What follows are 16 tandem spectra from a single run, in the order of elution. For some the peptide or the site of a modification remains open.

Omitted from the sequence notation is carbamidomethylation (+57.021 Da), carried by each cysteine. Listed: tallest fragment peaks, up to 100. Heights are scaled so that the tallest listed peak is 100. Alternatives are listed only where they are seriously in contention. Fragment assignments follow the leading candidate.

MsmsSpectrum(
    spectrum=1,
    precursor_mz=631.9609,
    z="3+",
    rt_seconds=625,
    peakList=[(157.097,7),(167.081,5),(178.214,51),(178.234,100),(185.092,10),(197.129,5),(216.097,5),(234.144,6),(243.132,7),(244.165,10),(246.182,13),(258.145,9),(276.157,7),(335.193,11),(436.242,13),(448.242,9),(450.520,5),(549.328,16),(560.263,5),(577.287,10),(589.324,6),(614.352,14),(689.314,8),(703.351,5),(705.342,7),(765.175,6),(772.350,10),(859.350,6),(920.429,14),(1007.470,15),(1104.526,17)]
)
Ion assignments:
- y2, 246.182
- y4, 448.242
- y5, 577.287
- y6, 705.342
- y8, 920.429
- y9, 1007.470
- y10, 1104.526
- b6, 689.314
- y5-NH3, 560.263
- b7-H2O, 772.350
Sequence: TKEDSQTPSSQQQ(deam)SDVK
ID confidence: 85%
Not ruled out: TKEDSQTPSSQQ(deam)QSDVK, probability 10%

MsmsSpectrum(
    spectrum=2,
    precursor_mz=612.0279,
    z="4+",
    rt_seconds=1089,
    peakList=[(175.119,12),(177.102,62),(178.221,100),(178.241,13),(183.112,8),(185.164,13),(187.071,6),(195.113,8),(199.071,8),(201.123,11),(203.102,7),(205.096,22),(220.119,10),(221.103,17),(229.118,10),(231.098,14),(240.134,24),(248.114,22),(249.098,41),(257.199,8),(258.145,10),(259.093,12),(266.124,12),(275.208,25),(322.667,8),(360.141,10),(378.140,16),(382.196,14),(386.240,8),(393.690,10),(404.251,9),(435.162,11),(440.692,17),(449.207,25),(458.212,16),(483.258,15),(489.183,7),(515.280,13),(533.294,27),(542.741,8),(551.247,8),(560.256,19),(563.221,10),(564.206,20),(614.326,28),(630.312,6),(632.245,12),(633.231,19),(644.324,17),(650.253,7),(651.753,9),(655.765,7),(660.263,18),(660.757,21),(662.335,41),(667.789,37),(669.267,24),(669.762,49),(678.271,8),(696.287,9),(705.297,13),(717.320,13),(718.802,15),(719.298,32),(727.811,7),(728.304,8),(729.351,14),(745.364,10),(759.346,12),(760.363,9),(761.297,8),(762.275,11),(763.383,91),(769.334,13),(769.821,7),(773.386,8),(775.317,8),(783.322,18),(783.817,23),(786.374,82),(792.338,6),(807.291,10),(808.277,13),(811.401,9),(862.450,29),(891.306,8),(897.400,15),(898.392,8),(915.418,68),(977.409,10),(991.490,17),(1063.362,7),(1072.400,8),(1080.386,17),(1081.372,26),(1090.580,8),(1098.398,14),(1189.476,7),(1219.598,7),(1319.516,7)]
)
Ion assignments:
- y2, 275.208
- y3, 404.251
- y4, 533.294
- y5, 662.335
- y6, 763.383
- y6^2+, 382.196
- y7, 862.450
- y8, 991.490
- y9, 1090.580
- y10, 1219.598
- b2, 266.124
- b10, 1098.398
- b12^2+, 678.271
- b13^2+, 727.811
- b14^2+, 792.338
- y2-H2O, 257.199
- y3-H2O, 386.240
- y4-H2O, 515.280
- y4-H2O^2+, 258.145
- y5-H2O, 644.324
- y5-H2O^2+, 322.667
- y6-H2O, 745.364
- b2-H2O, 248.114
- b2-NH3, 249.098
- b3-NH3, 378.140
- b4-NH3, 435.162
- b5-H2O, 563.221
- b5-NH3, 564.206
- b7-H2O, 807.291
- b7-NH3, 808.277
- b10-H2O, 1080.386
- b10-NH3, 1081.372
- b12-H2O^2+, 669.267
- b12-NH3^2+, 669.762
- b13-H2O^2+, 718.802
- b13-NH3^2+, 719.298
- b14-H2O^2+, 783.322
- b14-NH3^2+, 783.817
- int(VT-H2O), 183.112
- int(EG), 187.071
- int(VT), 201.123
- int(ET-CO), 203.102
- int(EV), 229.118
- int(ET), 231.098
- int(EE), 259.093
- int(TEE), 360.141
- int(TEEE), 489.183
Sequence: QHEGES(fo)ETGDKEVEVTEEEKK
ID confidence: 70%
Not ruled out: something unlisted, probability 30%

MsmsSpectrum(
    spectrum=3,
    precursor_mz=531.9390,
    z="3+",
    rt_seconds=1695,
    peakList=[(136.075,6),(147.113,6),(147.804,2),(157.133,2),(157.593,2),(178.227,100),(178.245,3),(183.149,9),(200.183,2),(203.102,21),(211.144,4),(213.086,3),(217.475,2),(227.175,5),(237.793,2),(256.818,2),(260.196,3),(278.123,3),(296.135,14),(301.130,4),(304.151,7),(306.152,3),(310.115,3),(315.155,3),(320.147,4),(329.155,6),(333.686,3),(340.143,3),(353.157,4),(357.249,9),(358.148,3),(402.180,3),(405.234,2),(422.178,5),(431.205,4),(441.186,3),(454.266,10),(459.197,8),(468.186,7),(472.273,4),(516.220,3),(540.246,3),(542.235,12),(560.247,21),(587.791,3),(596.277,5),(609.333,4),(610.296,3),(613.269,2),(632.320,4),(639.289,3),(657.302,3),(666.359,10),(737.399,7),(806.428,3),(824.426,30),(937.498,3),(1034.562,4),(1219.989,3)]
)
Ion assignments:
- y1, 147.113
- y2, 260.196
- y3, 357.249
- y4, 472.273
- y5, 609.333
- y6, 666.359
- y6^2+, 333.686
- y7, 737.399
- y8, 824.426
- y9, 937.498
- y10, 1034.562
- b3, 296.135
- b4, 459.197
- b5, 560.247
- b6, 657.302
- b6^2+, 329.155
- y4-H2O, 454.266
- y8-H2O, 806.428
- b3-H2O, 278.123
- b4-H2O, 441.186
- b5-H2O, 542.235
- b6-H2O, 639.289
- b6-H2O^2+, 320.147
- a4, 431.205
- int(PI-CO), 183.149
- int(PI), 211.144
- int(S(fo)P), 213.086
- int(HY), 301.130
- int(GHS(fo)), 310.115
- int(SAGH), 353.157
- int(GHY), 358.148
- int(HYT), 402.180
- imm. Y, 136.075
Sequence: TGHYTPISAGHS(fo)PLK
ID confidence: 90%

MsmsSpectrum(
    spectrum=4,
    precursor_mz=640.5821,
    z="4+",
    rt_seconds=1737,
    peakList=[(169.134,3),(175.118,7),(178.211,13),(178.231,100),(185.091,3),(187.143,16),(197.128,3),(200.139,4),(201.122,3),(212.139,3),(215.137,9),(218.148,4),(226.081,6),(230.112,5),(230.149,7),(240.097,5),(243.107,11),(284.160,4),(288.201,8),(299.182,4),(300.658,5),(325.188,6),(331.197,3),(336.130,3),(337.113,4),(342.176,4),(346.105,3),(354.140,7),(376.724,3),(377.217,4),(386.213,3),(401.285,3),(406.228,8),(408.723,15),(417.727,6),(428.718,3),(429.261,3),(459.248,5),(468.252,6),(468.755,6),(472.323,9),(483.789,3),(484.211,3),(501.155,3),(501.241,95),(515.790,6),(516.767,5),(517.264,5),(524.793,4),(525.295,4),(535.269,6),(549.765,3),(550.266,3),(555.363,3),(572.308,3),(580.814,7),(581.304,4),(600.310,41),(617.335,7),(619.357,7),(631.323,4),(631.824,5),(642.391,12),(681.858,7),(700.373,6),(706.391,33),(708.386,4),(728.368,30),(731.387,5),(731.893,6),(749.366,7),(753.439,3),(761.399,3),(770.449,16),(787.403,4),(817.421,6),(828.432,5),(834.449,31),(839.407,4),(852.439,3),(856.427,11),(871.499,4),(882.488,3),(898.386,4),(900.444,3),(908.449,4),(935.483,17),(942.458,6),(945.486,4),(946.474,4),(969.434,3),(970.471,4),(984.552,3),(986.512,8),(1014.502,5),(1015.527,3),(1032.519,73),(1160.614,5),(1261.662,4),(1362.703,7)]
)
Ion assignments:
- y2, 218.148
- y4, 406.228
- y5, 535.269
- y7, 749.366
- y10, 1032.519
- y10^2+, 516.767
- y11, 1160.614
- y11^2+, 580.814
- y12, 1261.662
- y13, 1362.703
- y13^2+, 681.858
- y14^2+, 731.387
- y16^2+, 852.439
- b3, 299.182
- b4, 386.213
- b5, 501.241
- b6, 600.310
- b6^2+, 300.658
- b7, 728.368
- b8, 856.427
- b8^2+, 428.718
- b9, 970.471
- b10^2+, 549.765
- y2-H2O, 200.139
- y2-NH3, 201.122
- y5-H2O, 517.264
- y10-H2O, 1014.502
- b5-NH3, 484.211
- b8-NH3, 839.407
- a7, 700.373
- a8, 828.432
- int(PS), 185.091
- int(TK-H2O), 212.139
- int(AAS), 230.112
- int(TK), 230.149
- int(QN), 243.107
- int(PSV), 284.160
- int(TTK), 331.197
- int(NQV), 342.176
- b10^2+ isotope, 550.266
- y14^2+ isotope, 731.893
Sequence: RAASDVQQNQVTTKPSVS(fo)VESTAK
ID confidence: 85%
Not ruled out: something unlisted, probability 15%

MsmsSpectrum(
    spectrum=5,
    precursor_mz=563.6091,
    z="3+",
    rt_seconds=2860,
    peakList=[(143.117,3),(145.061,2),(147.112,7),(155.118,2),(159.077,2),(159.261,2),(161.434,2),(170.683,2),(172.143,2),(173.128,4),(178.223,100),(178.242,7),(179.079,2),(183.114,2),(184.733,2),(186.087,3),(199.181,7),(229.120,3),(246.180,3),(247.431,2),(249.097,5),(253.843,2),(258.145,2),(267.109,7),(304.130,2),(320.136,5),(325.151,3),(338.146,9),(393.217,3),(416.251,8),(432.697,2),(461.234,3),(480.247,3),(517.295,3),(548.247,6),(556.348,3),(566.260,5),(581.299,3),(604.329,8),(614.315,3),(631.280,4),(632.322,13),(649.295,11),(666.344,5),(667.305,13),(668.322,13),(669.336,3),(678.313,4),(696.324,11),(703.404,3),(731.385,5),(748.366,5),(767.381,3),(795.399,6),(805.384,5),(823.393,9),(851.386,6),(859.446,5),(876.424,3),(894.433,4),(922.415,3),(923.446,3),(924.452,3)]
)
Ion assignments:
- y1, 147.112
- y2, 246.180
- y3, 393.217
- y4, 480.247
- y5, 581.299
- y6, 696.324
- y7, 795.399
- y9, 923.446
- b2, 267.109
- b3, 338.146
- b5, 566.260
- b6, 667.305
- b8, 823.393
- b9, 894.433
- y4-CH4SO, 416.251
- y5-CH4SO, 517.295
- y6-CH4SO, 632.322
- y6-H2O, 678.313
- b2-H2O, 249.097
- b3-H2O, 320.136
- b5-H2O, 548.247
- b6-H2O, 649.295
- b6-H2O^2+, 325.151
- b7-H2O, 748.366
- b8-H2O, 805.384
- b9-H2O, 876.424
- int(TVG), 258.145
Sequence: EHALDTVGAVS(fo)TSM(ox)VK
ID confidence: 85%
Not ruled out: something unlisted, probability 15%

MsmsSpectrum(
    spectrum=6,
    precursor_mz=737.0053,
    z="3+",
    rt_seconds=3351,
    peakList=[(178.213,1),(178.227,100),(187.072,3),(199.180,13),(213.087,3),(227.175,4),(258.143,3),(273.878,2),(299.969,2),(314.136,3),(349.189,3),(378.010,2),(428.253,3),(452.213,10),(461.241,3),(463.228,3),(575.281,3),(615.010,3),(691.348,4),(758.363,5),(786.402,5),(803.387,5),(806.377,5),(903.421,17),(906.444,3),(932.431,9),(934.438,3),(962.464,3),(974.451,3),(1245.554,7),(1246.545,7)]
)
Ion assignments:
- y2, 349.189
- y3, 463.228
- y5, 691.348
- y6, 806.377
- y7, 903.421
- y7^2+, 452.213
- y8, 974.451
- b8, 758.363
- b10, 962.464
Sequence: KPGSGTTEFGSGEAPDVENW(ox)K
ID confidence: 40%
Not ruled out: something unlisted, probability 60%

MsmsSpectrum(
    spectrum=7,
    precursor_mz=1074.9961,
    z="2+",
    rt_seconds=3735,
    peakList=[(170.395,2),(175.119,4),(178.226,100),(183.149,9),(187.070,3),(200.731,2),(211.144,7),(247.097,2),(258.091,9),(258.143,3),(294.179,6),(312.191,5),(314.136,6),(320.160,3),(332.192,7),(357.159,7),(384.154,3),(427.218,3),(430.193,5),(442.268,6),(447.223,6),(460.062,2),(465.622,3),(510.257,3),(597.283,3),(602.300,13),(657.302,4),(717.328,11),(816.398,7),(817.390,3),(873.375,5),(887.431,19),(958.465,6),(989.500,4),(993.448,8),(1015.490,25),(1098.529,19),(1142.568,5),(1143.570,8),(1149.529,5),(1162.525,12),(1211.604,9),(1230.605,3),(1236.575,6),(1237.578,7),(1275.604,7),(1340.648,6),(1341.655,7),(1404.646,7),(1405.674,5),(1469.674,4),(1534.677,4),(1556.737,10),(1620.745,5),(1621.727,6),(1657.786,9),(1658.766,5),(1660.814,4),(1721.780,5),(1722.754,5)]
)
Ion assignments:
- y1, 175.119
- y5, 602.300
- y6, 717.328
- y7, 816.398
- y8, 887.431
- y9, 958.465
- y10, 1015.490
- y11, 1162.525
- y12, 1275.604
- y13, 1404.646
- y15, 1620.745
- y16, 1721.780
- b3, 314.136
- b4, 427.218
- b8, 873.375
- y11-CH4SO, 1098.529
- y12-CH4SO, 1211.604
- y13-CH4SO, 1340.648
- y15-CH4SO, 1556.737
- y16-CH4SO, 1657.786
- b5-H2O, 510.257
- b6-H2O, 597.283
- int(PIT-H2O), 294.179
- int(PIT), 312.191
- y13-CH4SO isotope, 1341.655
Sequence: TDPITSEEIM(ox)GAAVDNNQAR as its M+1 isotope
ID confidence: 99%

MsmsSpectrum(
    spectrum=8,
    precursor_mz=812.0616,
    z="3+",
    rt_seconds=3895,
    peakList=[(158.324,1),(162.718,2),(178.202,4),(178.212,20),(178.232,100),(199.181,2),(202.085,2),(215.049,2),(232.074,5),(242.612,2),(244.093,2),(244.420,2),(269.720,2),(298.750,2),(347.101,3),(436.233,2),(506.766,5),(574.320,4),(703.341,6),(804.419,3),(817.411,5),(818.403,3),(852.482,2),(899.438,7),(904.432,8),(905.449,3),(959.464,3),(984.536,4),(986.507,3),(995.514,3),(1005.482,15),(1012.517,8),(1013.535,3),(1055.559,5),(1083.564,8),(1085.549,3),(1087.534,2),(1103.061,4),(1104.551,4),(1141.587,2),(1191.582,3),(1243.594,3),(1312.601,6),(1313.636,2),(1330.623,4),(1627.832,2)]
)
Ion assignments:
- y5, 574.320
- y7, 817.411
- y8, 904.432
- y9, 1005.482
- y10, 1104.551
- y11, 1191.582
- b2, 232.074
- b3, 347.101
- b8, 899.438
- b9, 1012.517
- b9^2+, 506.766
- b10, 1083.564
- b11, 1243.594
- b12, 1330.623
- y10-NH3, 1087.534
- b12-H2O, 1312.601
- a10, 1055.559
Sequence: ACDVTRPVIACSVTSNEAS(fo)QLK
ID confidence: 85%
Not ruled out: something unlisted, probability 15%

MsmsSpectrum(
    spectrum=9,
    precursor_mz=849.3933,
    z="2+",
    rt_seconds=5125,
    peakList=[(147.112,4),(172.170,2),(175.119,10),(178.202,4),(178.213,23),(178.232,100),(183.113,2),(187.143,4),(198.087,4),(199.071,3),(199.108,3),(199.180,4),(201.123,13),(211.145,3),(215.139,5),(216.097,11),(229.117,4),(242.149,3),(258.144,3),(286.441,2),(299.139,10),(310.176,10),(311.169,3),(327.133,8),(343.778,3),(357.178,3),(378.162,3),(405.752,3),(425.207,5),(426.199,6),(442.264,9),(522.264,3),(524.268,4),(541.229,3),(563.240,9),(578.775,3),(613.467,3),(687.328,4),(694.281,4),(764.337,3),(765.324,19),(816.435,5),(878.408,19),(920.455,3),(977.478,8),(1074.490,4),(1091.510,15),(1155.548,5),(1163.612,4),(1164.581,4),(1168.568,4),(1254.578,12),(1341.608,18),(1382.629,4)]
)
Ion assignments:
- y1, 175.119
- y5, 563.240
- y6, 694.281
- y7, 765.324
- y8, 878.408
- y9, 977.478
- y10, 1091.510
- y11, 1254.578
- y12, 1341.608
- b2, 229.117
- b3, 357.178
- y10-NH3, 1074.490
- b4-H2O, 426.199
- a2, 201.123
Sequence: DLQSYNVIAMGSQ(deam)DR
ID confidence: 95%

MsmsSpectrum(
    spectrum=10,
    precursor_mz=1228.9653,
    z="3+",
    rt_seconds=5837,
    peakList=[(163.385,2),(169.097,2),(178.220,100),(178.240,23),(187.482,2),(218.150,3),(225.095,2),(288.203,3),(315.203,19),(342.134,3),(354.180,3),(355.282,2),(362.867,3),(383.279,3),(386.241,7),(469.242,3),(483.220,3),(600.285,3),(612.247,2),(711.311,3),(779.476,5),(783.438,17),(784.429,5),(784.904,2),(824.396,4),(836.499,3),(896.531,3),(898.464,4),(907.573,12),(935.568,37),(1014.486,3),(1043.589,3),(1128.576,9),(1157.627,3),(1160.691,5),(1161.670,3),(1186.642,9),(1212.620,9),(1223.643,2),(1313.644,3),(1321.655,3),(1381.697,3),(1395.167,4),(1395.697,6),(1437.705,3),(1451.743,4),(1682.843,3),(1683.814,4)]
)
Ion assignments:
- y2, 218.150
- y3, 315.203
- y4, 386.241
- y9, 783.438
- y10, 896.531
- y11, 1043.589
- y12, 1157.627
- y14, 1381.697
- y17, 1682.843
- y18^2+, 898.464
- b3, 383.279
- b7, 779.476
- b8, 836.499
- b9, 935.568
- b11, 1160.691
- b24^2+, 1321.655
- b25^2+, 1395.167
- b26^2+, 1451.743
- a3, 355.282
- a9, 907.573
- int(PQQ), 354.180
- int(PASAAA), 469.242
- int(PQQE), 483.220
- int(PQQENN), 711.311
Sequence: RIIPEAVGVPQQENNIMIN(deam)GESHNFLPASAAAPAK
ID confidence: 55%
Not ruled out: RIIPEAVGVPQQEN(deam)NIMINGESHNFLPASAAAPAK, probability 5%; RIIPEAVGVPQQENN(deam)IMINGESHNFLPASAAAPAK, probability 5%; something unlisted, probability 35%

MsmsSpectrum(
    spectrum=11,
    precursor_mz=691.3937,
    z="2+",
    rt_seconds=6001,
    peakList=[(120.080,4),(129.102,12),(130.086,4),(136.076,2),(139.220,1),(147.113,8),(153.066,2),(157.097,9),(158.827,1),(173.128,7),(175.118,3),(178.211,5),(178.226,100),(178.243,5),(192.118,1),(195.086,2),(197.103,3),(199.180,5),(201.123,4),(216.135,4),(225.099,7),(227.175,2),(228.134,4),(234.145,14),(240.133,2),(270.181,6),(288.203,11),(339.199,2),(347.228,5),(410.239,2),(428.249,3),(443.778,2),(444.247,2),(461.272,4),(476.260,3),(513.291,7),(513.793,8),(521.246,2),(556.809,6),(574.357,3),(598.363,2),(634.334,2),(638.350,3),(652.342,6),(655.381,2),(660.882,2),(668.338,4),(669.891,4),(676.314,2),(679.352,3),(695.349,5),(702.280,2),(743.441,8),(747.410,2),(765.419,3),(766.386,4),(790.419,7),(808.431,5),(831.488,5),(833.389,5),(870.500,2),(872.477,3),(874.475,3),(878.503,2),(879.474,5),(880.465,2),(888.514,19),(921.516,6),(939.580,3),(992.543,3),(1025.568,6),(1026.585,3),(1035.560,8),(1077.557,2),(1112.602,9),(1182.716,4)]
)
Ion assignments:
- y1, 147.113
- y2, 234.145
- y3, 347.228
- y4, 461.272
- y5, 574.357
- y8, 831.488
- y9, 888.514
- y10, 1025.568
- y10^2+, 513.291
- y11, 1112.602
- y11^2+, 556.809
- b1, 157.097
- b2, 270.181
- b7, 695.349
- b8, 808.431
- b9, 921.516
- b10, 1035.560
- y1-NH3, 130.086
- y2-H2O, 216.135
- y4-NH3, 444.247
- y9-H2O, 870.500
- b3-H2O, 339.199
- b4-H2O, 476.260
- b8-H2O, 790.419
- a1, 129.102
- int(SLLN), 428.249
- y10^2+ isotope, 513.793
Sequence: (carb)-LISHGGSLLNLSK
ID confidence: 85%
Not ruled out: something unlisted, probability 15%

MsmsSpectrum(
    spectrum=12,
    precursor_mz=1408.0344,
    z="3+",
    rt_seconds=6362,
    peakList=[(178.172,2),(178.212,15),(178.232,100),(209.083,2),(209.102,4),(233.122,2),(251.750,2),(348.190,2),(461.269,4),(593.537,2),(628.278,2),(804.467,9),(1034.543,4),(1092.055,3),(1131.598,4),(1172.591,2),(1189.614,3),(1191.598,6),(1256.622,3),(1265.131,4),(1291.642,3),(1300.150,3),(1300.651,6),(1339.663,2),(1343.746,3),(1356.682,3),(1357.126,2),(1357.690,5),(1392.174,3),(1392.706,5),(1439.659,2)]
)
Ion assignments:
- y4, 348.190
- y5, 461.269
- y8, 804.467
- y10, 1034.543
- y11, 1131.598
- y12, 1291.642
- b2, 209.102
- b12, 1189.614
- b25^2+, 1300.150
- b26^2+, 1356.682
- b12-NH3, 1172.591
- b25^2+ isotope, 1300.651
Sequence: HAVLGAANSRPDLILTGHQDNAEFALAM(ox)CPTEPFVLSGGK as its M+1 isotope
ID confidence: 85%
Not ruled out: something unlisted, probability 15%

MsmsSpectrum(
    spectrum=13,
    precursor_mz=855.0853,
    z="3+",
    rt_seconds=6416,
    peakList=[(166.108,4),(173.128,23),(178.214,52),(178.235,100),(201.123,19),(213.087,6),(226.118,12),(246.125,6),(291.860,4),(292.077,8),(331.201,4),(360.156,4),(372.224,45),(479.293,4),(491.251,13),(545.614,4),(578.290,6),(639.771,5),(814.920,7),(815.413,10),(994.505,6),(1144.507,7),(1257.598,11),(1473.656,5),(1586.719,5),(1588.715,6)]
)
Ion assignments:
- y3, 372.224
- y9, 994.505
- y15^2+, 814.920
- b2, 201.123
- a2, 173.128
Sequence: TVMCLLTDPEGTHLGSAMYIPQK as its M+1 isotope
ID confidence: 60%
Not ruled out: something unlisted, probability 40%

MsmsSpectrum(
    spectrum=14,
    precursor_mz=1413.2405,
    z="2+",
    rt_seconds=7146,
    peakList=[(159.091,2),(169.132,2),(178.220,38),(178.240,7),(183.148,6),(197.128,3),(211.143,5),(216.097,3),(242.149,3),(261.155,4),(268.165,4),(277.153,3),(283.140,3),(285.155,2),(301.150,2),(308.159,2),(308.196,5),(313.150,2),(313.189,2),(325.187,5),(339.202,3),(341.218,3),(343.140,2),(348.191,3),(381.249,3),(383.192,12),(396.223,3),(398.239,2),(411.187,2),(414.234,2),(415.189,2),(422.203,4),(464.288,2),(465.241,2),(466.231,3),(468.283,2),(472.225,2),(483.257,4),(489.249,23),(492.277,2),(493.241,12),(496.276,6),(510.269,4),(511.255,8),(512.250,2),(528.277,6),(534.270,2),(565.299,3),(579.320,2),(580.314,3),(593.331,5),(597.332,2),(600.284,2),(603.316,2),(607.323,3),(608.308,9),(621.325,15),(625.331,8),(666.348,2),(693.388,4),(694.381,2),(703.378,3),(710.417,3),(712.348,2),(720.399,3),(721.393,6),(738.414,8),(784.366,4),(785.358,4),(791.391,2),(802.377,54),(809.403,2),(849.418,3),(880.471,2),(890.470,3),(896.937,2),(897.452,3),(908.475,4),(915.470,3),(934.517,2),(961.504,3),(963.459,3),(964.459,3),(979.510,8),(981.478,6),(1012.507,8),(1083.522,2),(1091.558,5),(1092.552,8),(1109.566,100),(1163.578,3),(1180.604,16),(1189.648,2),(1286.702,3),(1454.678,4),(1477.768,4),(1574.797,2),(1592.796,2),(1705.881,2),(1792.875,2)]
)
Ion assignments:
- y2, 261.155
- y4, 489.249
- y7, 802.377
- y9, 1012.507
- y10, 1109.566
- y11, 1180.604
- y14, 1477.768
- y15, 1592.796
- y16, 1705.881
- b3, 242.149
- b4, 313.189
- b5, 414.234
- b6, 528.277
- b7, 625.331
- b8, 738.414
- y4-NH3, 472.225
- y5-H2O, 600.284
- y7-H2O, 784.366
- y8-H2O, 897.452
- y10-H2O, 1091.558
- y11-NH3, 1163.578
- y15-H2O, 1574.797
- b5-H2O, 396.223
- b6-H2O, 510.269
- b6-NH3, 511.255
- b7-H2O, 607.323
- b7-NH3, 608.308
- b8-H2O, 720.399
- b8-NH3, 721.393
- a7, 597.332
- a8, 710.417
- int(PV-CO), 169.132
- int(PI-CO), 183.148
- int(PV), 197.128
- int(PI), 211.143
- int(TN), 216.097
- int(PVA), 268.165
- int(GAAT), 301.150
- int(PIP), 308.196
- int(TNP), 313.150
- int(NPI), 325.187
- int(PMN), 343.140
- int(IPVA), 381.249
- int(PVAD), 383.192
- int(PSEP), 411.187
- int(PVADI), 496.276
- int(PIPVAD), 593.331
- int(PPIPSE), 621.325
Sequence: IGAATNPIPVADIS(fo)PTVAPPIPSEPMNK
ID confidence: 90%

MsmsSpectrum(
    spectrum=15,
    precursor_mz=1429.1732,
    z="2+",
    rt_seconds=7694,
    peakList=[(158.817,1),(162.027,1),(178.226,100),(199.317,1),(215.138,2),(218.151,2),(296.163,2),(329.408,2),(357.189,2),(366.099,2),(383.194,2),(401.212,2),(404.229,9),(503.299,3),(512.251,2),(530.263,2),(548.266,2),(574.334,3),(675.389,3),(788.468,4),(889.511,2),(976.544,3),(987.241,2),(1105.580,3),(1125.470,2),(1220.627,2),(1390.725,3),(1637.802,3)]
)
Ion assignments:
- y2, 218.151
- y3, 404.229
- y4, 503.299
- y5, 574.334
- y6, 675.389
- y7, 788.468
- y8, 889.511
- y9, 976.544
- y10, 1105.580
- y11, 1220.627
- y13, 1390.725
- y15, 1637.802
- b5, 548.266
- b3-H2O, 296.163
- b4-H2O, 383.194
- b5-H2O, 530.263
- a2, 215.138
Sequence: EIASFLNADNGSSCGLDESTLTAVWAK as its M+1 isotope
ID confidence: 98%

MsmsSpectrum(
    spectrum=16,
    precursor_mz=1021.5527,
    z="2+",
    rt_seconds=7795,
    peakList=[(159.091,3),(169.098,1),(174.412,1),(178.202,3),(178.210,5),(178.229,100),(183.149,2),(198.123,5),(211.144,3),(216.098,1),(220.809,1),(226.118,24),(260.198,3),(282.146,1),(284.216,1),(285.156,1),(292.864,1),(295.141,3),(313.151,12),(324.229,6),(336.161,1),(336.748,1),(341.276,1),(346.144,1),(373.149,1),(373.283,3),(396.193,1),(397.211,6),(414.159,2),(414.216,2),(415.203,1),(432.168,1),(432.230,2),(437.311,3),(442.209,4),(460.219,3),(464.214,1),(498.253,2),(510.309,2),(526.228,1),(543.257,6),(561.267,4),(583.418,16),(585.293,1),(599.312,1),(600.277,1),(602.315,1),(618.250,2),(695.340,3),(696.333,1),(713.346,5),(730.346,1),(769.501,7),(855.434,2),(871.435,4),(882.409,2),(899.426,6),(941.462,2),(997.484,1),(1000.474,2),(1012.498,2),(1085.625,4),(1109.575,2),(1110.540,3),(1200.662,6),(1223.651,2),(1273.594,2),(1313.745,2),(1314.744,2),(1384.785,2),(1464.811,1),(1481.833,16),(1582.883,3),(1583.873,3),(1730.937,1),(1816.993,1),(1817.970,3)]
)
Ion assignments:
- y2, 260.198
- y3, 373.283
- y5, 583.418
- y6, 769.501
- y9, 1085.625
- y10, 1200.662
- y11, 1313.745
- y12, 1384.785
- y13, 1481.833
- y14, 1582.883
- y16, 1816.993
- b2, 226.118
- b3, 313.151
- b4, 460.219
- b5, 561.267
- b12, 1273.594
- y13-NH3, 1464.811
- b3-H2O, 295.141
- b4-H2O, 442.209
- b5-H2O, 543.257
- a2, 198.123
- a3, 285.156
- int(PIL), 324.229
- int(PAID), 397.211
- int(PILL), 437.311
- int(QSFT), 464.214
- int(PAIDT), 498.253
- int(WPIL), 510.309
- imm. W, 159.091
- y11 isotope, 1314.744
- y14 isotope, 1583.873
Sequence: PQSFTPAIDTSQWPILLK
ID confidence: 99%

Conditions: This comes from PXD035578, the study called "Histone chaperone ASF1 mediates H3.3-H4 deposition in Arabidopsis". The sample comes from Arabidopsis thaliana. Recorded for this sample: strain: Col-0; method: IP-MS, 140 min gradient, Orbitrap. Digestion was done with trypsin. Ions fragmented via HCD.